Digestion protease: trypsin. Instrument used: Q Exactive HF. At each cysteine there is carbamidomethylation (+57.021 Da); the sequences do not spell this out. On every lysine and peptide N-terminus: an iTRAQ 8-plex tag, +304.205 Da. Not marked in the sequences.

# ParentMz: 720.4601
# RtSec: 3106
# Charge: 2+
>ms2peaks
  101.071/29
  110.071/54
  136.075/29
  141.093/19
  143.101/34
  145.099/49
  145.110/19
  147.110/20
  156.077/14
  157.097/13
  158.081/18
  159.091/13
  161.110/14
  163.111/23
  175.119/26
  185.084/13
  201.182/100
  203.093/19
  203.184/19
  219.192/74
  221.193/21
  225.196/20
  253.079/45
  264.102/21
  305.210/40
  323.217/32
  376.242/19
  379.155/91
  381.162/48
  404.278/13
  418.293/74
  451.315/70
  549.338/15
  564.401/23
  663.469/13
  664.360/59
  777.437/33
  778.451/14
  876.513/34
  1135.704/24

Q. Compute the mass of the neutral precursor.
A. The m/z less the proton mass (1.00728), all multiplied by 2, is 1438.906 Da.

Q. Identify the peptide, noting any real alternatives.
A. LMDIVIK (very high, 99%)

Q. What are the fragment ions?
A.
451.315 → y1
564.401 → y2
663.469 → y3
418.293 → b1
549.338 → b2
664.360 → b3
777.437 → b4
876.513 → b5
305.210 → tag ion

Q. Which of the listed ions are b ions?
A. b1, b2, b3, b4 and b5.